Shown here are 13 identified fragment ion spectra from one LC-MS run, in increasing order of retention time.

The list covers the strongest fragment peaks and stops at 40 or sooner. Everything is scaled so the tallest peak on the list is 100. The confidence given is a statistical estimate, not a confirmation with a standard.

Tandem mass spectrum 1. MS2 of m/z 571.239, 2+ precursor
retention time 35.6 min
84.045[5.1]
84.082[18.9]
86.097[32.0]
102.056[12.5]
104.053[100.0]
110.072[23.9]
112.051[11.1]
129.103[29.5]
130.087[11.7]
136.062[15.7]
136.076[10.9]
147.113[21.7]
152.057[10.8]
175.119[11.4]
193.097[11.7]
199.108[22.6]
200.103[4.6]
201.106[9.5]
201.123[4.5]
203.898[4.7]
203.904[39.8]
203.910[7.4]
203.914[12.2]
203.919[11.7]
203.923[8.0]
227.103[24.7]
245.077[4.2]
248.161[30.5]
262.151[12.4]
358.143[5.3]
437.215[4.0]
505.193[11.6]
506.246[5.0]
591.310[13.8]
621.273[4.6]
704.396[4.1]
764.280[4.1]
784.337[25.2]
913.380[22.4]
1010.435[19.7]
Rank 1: MPEYDEETK 0.99
Modified residues: none | Bonds covered: 7 of 8 | Stretches of unproven order: none
Explained peaks: imm M at 104.05; y2 at 248.16; y1-H2O at 129.10; y6 at 784.34; int(PE) at 227.10; int(PE-CO) at 199.11; y7 at 913.38; y1 at 147.11; y8 at 1010.44; imm K-NH3 at 84.08; imm E at 102.06; y1-NH3 at 130.09; int(PEYD) at 505.19; imm Y at 136.08; a2 at 201.11; b3 at 358.14; imm E-H2O at 84.05; y4 at 506.25; y5 at 621.27; int(DE) at 245.08

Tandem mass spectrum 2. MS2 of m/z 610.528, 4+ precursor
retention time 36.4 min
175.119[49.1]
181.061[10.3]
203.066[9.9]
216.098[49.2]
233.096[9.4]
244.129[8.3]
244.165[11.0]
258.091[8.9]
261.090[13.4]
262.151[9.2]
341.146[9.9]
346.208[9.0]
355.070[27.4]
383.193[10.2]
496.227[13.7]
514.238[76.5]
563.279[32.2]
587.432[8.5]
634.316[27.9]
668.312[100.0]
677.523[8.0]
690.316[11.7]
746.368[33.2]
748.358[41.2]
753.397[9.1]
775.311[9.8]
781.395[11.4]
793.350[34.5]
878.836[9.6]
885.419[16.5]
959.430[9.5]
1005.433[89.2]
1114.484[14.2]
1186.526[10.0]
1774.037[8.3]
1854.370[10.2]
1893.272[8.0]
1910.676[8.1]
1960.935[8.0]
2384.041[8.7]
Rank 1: ERNNPGLDDSGVANDHNASSVDR 0.90
Modified residues: none | Bonds covered: 9 of 22 | Stretches of unproven order: E1-N4, P5-G6, D8-A13, N14-D15, S19-D22
Explained peaks: b6 at 668.31; b4 at 514.24; y1 at 175.12; y7 at 748.36; y5 at 563.28; y6 at 634.32; y8 at 885.42; y10 at 1114.48; b4-H2O at 496.23; b7 at 781.40; int(PGLD) at 383.19; int(DS) at 203.07; a7 at 753.40; int(SGV) at 244.13

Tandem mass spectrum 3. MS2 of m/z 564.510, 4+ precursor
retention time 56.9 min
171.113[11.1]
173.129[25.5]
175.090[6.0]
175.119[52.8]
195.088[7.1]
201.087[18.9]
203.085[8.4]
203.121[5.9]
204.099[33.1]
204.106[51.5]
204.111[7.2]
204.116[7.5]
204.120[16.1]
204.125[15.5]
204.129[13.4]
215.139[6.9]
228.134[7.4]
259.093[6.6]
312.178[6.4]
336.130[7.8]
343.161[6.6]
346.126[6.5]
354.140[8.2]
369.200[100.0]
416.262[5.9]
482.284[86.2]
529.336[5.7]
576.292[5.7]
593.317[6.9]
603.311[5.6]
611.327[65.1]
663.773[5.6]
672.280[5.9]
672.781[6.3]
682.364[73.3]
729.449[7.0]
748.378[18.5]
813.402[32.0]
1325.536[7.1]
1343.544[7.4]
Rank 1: ESHTFAHTSSEEVMAELGHR 0.90
Modified residues: none | Bonds covered: 9 of 19 | Stretches of unproven order: E1-H3, T4-E12
Explained peaks: y3 at 369.20; y4 at 482.28; y6 at 682.36; y5 at 611.33; y1 at 175.12; y7 at 813.40; int(AE) at 201.09; int(LG) at 171.11; int(MA) at 203.09; b3 at 354.14; b3-H2O at 336.13; b12 at 1343.54; b12-H2O at 1325.54; int(GH) at 195.09; y5-H2O at 593.32; int(EE) at 259.09; int(SEE) at 346.13; y2 at 312.18; b12^2 13C at 672.78; int(MA-CO) at 175.09; b12^2 at 672.28

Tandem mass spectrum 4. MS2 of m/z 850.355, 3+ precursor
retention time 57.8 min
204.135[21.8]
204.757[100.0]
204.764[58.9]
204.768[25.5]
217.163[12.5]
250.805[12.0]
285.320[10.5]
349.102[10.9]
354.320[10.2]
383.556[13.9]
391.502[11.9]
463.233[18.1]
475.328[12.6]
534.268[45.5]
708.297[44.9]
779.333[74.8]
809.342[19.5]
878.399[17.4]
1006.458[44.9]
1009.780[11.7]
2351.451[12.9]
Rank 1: RDGSYEAVQC(+57.02)DTATADC(+57.02)WC(+57.02)VGK 0.90
Modified residues: carbamidomethylation on C10, carbamidomethylation on C17 and carbamidomethylation on C19 | Bonds covered: 7 of 21 | Stretches of unproven order: R1-E6, C10-D16, C17-W18, C19-V20, G21-K22
Explained peaks: b7 at 779.33; b9 at 1006.46; b6 at 708.30; y2 at 204.14; y6 at 809.34; y4 at 463.23; b8 at 878.40

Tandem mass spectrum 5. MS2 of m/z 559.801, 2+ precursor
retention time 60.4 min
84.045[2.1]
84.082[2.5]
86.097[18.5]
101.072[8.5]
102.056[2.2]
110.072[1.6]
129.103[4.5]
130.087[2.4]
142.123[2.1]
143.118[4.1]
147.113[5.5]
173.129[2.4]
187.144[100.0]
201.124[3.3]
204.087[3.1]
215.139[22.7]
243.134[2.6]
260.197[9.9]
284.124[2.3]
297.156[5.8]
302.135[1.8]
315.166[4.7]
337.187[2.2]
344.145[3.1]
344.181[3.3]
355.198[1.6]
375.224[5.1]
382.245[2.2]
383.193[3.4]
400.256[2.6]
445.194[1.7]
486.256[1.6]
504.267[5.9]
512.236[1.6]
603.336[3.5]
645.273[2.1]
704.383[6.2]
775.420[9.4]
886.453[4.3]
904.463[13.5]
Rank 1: TLEATVEDLK 0.99
Modified residues: none | Bonds covered: 8 of 9 | Stretches of unproven order: T1-L2
Explained peaks: a2 at 187.14; b2 at 215.14; imm L/I at 86.10; y8 at 904.46; y2 at 260.20; y7 at 775.42; y6 at 704.38; y4 at 504.27; y1 at 147.11; y3 at 375.22; y1-H2O at 129.10; y8-H2O at 886.45; y5 at 603.34; int(TV) at 201.12; b3 at 344.18; int(VED) at 344.15; int(LE) at 243.13; imm K-NH3 at 84.08; int(TV-CO) at 173.13; y1-NH3 at 130.09; int(EAT-H2O) at 284.12; imm E at 102.06; imm E-H2O at 84.05; int(EAT) at 302.14; int(TVED) at 445.19; y4-H2O at 486.26

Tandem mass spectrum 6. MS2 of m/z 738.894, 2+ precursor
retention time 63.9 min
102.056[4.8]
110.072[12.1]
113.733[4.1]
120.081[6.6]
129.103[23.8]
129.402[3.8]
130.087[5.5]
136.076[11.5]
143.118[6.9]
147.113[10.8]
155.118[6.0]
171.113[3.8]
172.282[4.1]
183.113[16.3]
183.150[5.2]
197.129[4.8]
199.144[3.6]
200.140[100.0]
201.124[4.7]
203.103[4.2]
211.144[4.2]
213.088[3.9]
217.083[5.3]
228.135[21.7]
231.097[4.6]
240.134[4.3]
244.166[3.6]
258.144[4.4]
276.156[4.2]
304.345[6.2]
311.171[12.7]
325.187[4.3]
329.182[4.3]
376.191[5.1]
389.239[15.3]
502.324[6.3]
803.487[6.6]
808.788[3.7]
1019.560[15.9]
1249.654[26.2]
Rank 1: NLTESETTVLLEK 0.99
Modified residues: none | Bonds covered: 8 of 12 | Stretches of unproven order: N1-L2, S5-E6, T7-V9
Explained peaks: a2 at 200.14; y11 at 1249.65; y1-H2O at 129.10; b2 at 228.14; int(TV-H2O) at 183.11; y9 at 1019.56; y3 at 389.24; b3-H2O at 311.17; y1 at 147.11; y7 at 803.49; y4 at 502.32; y1-NH3 at 130.09; int(ES) at 217.08; imm E at 102.06; int(TV) at 201.12; int(TE) at 231.10; y2-H2O at 258.14; b3 at 329.18; int(TT) at 203.10; y2 at 276.16; int(TE-H2O) at 213.09

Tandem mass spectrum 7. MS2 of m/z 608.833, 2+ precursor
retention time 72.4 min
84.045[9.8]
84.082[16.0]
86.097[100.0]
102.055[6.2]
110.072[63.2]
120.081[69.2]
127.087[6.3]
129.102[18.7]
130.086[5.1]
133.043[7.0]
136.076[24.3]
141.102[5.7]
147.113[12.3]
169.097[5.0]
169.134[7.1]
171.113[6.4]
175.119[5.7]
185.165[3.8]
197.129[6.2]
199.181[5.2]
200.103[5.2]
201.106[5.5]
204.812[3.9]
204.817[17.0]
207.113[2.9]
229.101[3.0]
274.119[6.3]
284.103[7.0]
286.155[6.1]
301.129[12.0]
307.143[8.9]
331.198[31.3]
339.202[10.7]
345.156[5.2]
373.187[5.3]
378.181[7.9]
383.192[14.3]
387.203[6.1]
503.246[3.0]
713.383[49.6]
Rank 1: LGFSVPLGDPSK 0.90
Modified residues: none | Bonds covered: 5 of 11 | Stretches of unproven order: L1-G2, F3-V5, P6-L7, G8-D9, P10-S11
Explained peaks: imm L/I at 86.10; imm F at 120.08; y7 at 713.38; y3 at 331.20; y1-H2O at 129.10; imm K-NH3 at 84.08; int(PLGD) at 383.19; y1 at 147.11; int(VP-CO) at 169.13; b2 at 171.11; int(VP) at 197.13; b4-H2O at 387.20; y1-NH3 at 130.09; y5 at 503.25

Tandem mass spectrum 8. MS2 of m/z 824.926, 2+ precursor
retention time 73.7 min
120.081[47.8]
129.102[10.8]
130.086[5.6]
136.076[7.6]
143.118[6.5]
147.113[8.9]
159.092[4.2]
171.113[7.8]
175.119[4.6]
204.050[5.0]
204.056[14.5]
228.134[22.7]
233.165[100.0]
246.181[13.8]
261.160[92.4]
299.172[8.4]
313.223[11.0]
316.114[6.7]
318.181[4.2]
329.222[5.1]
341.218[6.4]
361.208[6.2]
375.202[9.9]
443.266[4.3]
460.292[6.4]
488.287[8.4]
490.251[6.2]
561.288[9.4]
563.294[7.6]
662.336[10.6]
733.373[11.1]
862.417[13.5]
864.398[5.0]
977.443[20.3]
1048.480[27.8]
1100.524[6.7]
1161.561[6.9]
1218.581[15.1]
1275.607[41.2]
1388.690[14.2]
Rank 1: IFIGGLADEATAEDVK 0.99
Modified residues: none | Bonds covered: 14 of 15 | Stretches of unproven order: I1-F2
Explained peaks: a2 at 233.17; b2 at 261.16; imm F at 120.08; y13 at 1275.61; y10 at 1048.48; int(IGG) at 228.13; y9 at 977.44; y12 at 1218.58; y14 at 1388.69; y2 at 246.18; y8 at 862.42; y7 at 733.37; y1-H2O at 129.10; y6 at 662.34; int(FIGG) at 375.20; y5 at 561.29; y1 at 147.11; b5 at 488.29; int(GGLA) at 299.17; int(IG) at 171.11; y11 at 1161.56; int(ADE) at 316.11; int(IG-CO) at 143.12; a5 at 460.29; int(IGGL) at 341.22; y4 at 490.25; y3 at 361.21; y1-NH3 at 130.09; int(FIG) at 318.18

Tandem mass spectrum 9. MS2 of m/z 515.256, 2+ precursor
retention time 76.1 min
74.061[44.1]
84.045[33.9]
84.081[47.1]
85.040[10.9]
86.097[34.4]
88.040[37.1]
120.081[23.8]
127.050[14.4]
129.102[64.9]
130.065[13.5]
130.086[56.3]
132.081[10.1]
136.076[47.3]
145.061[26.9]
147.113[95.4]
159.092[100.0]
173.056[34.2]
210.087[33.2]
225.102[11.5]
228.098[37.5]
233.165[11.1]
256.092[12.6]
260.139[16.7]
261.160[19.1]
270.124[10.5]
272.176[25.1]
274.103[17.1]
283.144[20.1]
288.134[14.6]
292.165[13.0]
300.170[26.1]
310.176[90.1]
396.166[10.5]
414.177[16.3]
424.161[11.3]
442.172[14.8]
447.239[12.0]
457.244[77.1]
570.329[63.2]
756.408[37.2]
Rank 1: DGTWIFYK 0.99
Modified residues: none | Bonds covered: 6 of 7 | Stretches of unproven order: D1-G2
Explained peaks: imm W at 159.09; y1 at 147.11; y2 at 310.18; y3 at 457.24; y1-H2O at 129.10; y4 at 570.33; y1-NH3 at 130.09; imm Y at 136.08; imm K-NH3 at 84.08; imm T at 74.06; y5 at 756.41; a1 at 88.04; imm L/I at 86.10; b2 at 173.06; a2 at 145.06; int(WI) at 300.17; int(WI-CO) at 272.18; imm F at 120.08; int(IF) at 261.16; b3 at 274.10; int(TW-CO) at 260.14; b4-H2O at 442.17; int(TW) at 288.13; y2-H2O at 292.17; b3-H2O at 256.09; int(WIF) at 447.24; int(IF-CO) at 233.17; int(TW-H2O) at 270.12

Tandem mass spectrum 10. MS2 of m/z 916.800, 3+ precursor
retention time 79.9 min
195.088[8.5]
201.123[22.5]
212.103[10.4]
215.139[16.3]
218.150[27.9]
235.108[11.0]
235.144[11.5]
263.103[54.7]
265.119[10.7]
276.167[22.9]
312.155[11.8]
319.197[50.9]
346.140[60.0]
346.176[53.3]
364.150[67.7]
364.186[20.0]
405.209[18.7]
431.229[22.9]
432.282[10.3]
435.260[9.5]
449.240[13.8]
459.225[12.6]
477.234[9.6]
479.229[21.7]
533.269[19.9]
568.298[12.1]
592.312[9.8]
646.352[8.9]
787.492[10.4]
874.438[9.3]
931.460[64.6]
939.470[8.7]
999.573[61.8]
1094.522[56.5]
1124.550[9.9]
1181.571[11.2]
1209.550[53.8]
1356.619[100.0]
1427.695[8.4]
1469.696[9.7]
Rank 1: VTYVNDLAHQLGDEGHPDIELITAK 0.90
Modified residues: none | Bonds covered: 7 of 24 | Stretches of unproven order: V1-T2, V4-H16, P17-D18, I19-L21, A24-K25
Explained peaks: y9 at 999.57; b3-H2O at 346.18; y3 at 319.20; y2 at 218.15; b2 at 201.12; b3 at 364.19; int(PDIEL) at 568.30; y7 at 787.49; y4 at 432.28
Probable co-eluting peptide: FDTIFDYGNNLQETR/2 at m/z 916.93, with b2 at 263.10; y2 at 276.17; b3 at 364.15; y3 at 405.21; b4 at 477.23; y4 at 533.27; y5 at 646.35; y7 at 874.44; y8 at 931.46; y9 at 1094.52; y10 at 1209.55; y11 at 1356.62; y12 at 1469.70

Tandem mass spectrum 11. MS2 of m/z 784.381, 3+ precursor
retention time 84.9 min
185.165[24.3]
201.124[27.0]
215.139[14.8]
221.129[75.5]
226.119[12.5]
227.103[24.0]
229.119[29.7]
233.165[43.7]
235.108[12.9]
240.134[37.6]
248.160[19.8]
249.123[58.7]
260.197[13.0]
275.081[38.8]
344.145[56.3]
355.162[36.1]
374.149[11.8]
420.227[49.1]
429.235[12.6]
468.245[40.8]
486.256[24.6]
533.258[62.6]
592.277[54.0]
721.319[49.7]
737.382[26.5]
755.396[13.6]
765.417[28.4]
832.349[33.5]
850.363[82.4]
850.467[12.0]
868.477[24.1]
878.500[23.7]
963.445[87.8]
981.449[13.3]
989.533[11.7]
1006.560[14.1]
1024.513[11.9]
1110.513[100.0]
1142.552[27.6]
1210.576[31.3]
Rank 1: EKIDPATLC(+57.02)NVFIEEGDC(+57.02)IK 0.99
Modified residues: carbamidomethylation on C9 and carbamidomethylation on C18 | Bonds covered: 11 of 19 | Stretches of unproven order: E1-D4, P5-T7, C9-N10, G16-D17, I19-K20
Explained peaks: y9 at 1110.51; y8 at 963.45; y7 at 850.36; y5 at 592.28; y6 at 721.32; y3 at 420.23; b4-H2O at 468.25; int(C(+57.02)N) at 275.08; b2-H2O at 240.13; y7-H2O at 832.35; int(ID) at 229.12; b10 at 1142.55; int(ID-CO) at 201.12; b7-H2O at 737.38; b4 at 486.26; b8 at 868.48; int(TL) at 215.14; b7 at 755.40; y2 at 260.20; b8-H2O at 850.47; int(C(+57.02)NV) at 374.15

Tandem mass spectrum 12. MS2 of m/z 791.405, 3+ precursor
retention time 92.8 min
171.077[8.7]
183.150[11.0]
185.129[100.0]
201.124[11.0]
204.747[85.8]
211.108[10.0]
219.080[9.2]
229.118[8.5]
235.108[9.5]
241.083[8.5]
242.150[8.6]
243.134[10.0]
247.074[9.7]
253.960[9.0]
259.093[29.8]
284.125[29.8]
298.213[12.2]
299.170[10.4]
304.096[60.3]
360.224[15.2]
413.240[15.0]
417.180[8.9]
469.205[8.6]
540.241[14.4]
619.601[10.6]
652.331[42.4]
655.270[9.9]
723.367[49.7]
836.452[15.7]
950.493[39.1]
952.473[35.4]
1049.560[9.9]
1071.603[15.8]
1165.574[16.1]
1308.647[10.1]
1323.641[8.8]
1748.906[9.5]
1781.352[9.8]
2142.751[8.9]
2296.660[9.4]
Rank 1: ALLDPADANAIEEVNLAYENVK 0.90
Modified residues: none | Bonds covered: 10 of 21 | Stretches of unproven order: A1-L2, P5-A10, I11-E13, Y18-E19, N20-K22
Explained peaks: b2 at 185.13; y6 at 723.37; y5 at 652.33; y8 at 950.49; b10 at 952.47; int(EE) at 259.09; int(DPA) at 284.13; y7 at 836.45; y3 at 360.22; b4 at 413.24; int(PADANA) at 540.24; b3 at 298.21; int(LD-CO) at 201.12; int(NAI) at 299.17; int(IE) at 243.13; y9 at 1049.56; int(AY) at 235.11; b13 at 1323.64; int(PADAN) at 469.21; int(EE-H2O) at 241.08; int(LD) at 229.12

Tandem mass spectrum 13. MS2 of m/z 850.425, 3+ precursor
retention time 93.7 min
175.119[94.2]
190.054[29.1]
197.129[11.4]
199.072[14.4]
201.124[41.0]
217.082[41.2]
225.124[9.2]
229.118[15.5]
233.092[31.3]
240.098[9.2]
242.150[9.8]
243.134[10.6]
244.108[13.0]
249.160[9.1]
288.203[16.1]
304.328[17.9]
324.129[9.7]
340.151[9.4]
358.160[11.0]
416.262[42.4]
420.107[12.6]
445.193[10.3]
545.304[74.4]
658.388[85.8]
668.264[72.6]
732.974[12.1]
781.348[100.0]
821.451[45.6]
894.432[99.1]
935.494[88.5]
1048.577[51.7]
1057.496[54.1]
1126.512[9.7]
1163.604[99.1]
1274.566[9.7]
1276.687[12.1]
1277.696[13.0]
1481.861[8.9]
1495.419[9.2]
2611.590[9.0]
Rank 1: ADHTDQILYSEIDLNYLEQIR 0.99
Modified residues: none | Bonds covered: 15 of 20 | Stretches of unproven order: A1-H3, T4-Q6, S10-E11
Explained peaks: b7 at 781.35; b8 at 894.43; y9 at 1163.60; y1 at 175.12; y7 at 935.49; y5 at 658.39; y4 at 545.30; b6 at 668.26; b9 at 1057.50; y8 at 1048.58; y6 at 821.45; y3 at 416.26; int(TD) at 217.08; int(ID-CO) at 201.12; y2 at 288.20; int(ID) at 229.12; int(TD-H2O) at 199.07; y10 13C at 1277.70; y10 at 1276.69; int(EID) at 358.16; int(EI) at 243.13; int(SEID) at 445.19; int(QI) at 242.15; b10-H2O at 1126.51; b3 at 324.13; int(EID-H2O) at 340.15; int(EI-H2O) at 225.12

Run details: For digestion, trypsin was used. Instrument = Q Exactive.